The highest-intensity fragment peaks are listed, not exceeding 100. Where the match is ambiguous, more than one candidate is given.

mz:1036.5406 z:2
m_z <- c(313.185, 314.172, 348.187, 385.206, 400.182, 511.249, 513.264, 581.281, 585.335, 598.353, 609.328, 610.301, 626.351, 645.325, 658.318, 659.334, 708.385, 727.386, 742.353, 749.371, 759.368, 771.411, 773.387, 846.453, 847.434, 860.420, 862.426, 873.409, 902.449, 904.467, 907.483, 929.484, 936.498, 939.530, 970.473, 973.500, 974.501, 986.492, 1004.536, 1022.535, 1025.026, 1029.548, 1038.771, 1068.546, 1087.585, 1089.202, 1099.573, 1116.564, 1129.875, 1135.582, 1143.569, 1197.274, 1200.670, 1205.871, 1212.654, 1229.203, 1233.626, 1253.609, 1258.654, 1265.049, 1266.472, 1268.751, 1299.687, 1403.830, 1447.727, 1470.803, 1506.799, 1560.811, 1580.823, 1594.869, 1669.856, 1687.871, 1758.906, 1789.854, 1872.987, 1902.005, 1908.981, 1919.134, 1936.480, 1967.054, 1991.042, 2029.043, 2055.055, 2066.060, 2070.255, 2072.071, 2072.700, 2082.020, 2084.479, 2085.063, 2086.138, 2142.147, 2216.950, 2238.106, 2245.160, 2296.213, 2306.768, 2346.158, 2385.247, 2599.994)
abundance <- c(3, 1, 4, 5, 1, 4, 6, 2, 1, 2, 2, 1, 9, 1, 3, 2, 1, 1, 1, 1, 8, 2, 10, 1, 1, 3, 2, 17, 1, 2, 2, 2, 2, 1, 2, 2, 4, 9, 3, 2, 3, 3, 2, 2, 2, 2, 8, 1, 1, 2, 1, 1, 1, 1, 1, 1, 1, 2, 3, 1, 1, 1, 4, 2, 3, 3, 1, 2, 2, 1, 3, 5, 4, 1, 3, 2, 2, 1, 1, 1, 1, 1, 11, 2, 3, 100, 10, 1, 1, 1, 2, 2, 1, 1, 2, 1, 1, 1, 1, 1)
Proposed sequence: AEIAQLM[+15.9949]SLIINTFYSNK (99%)
Molecular formula: C93H150N22O29S
Monoisotopic mass: 2071.0660 Da
Precursor mass error: +0.3 ppm
Bond coverage: 14 of 17
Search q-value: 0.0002
Precursor neutral mass: 2071.067 Da
Fragment matches: 313.185 int IAQ, 314.172 b(3), 348.187 y(3), 385.206 b(4), 511.249 y(4), 513.264 b(5), 598.353 a(6), 609.328 b(6)-17, 626.351 b(6), 658.318 y(5), 759.368 y(6), 771.411 y(13)-18(2+), 773.387 b(7), 860.420 b(8), 873.409 y(7), 936.498 y(16)(2+), 973.500 b(9), 986.492 y(8), 1004.536 precursor-64(2+), 1099.573 y(9), 1212.654 y(10), 1299.687 y(11), 1669.856 y(14)-18, 1687.871 y(14), 1758.906 y(15), 2072.071 precursor

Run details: The sample under study is from Mus musculus. The sample: treatment: proximity-dependent biotinylation of Lima1 interactors; extract: anti-biotin antibody enrichment of biotinylated peptides. Proteins were cut into peptides with trypsin. Spectra from timsTOF Pro. The software merged each recognised isotope cluster into one peak at charge 1.